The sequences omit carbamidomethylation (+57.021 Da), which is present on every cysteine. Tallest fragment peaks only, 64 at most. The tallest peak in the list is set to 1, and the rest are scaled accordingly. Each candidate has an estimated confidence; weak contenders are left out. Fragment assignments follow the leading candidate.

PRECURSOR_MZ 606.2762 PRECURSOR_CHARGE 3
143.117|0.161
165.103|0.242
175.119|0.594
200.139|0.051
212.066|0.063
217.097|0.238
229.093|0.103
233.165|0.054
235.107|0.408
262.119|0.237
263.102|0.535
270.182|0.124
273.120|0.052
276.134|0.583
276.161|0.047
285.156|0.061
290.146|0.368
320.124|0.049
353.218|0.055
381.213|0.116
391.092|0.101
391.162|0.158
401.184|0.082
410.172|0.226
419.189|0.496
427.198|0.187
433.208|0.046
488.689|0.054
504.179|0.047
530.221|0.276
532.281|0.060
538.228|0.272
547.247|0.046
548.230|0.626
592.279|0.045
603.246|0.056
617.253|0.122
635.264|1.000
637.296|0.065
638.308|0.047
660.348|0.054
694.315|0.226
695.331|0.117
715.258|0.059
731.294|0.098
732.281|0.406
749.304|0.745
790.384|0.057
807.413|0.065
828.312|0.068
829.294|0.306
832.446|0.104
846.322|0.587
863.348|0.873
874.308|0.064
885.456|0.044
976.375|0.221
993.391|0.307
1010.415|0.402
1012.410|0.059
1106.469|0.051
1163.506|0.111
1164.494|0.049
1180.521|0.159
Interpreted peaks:
175.12,y1
290.15,y2
419.19,y3
548.23,y4
635.26,y5
749.30,y6
863.35,y7
1010.42,y8
1180.52,y10
263.10,b2
410.17,b3
538.23,b4
637.30,b5
694.32,b6
273.12,y2-NH3
530.22,y4-H2O
617.25,y5-H2O
731.29,y6-H2O
732.28,y6-NH3
846.32,y7-NH3
993.39,y8-NH3
1106.47,y9-NH3
1163.51,y10-NH3
790.38,b7-NH3
235.11,a2
229.09,int NN
262.12,int FN
270.18,int VGL
276.13,int FQ
285.16,int QVG
391.16,int DFQ
Proposed sequence: FDFQVGLFNNSEEDR
Confidence in the match: almost certain
Alternative assignments: none found
Mods: none
Elemental formula: C80H113N21O28
Calculated mass: 1815.8064 Da
Precursor error: +0.2 ppm
Cleavages seen: 13 of 14
From protein: Flagellin (fliC5, Q6H8R3)
Protein's organism: Bdellovibrio bacteriovorus
Measured neutral mass: 1815.807 Da
Order taken from the database: F1-D2
Another precursor seems to contribute: DCDIVIEAATENIDLK, 3+, precursor 606.97. Ions: b3 391.09, b4 504.18, b5 603.25, y7 832.45

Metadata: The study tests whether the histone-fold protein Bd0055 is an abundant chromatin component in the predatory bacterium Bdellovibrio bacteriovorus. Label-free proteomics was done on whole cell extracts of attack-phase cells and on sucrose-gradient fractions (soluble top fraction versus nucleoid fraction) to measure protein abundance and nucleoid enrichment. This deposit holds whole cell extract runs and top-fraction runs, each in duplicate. Sample details: organism: Bdellovibrio bacteriovorus; material: cells; extract: whole cell extract; method: Q Exactive, HCD, 120 min gradient. enzyme=trypsin. Fragmentation technique: HCD.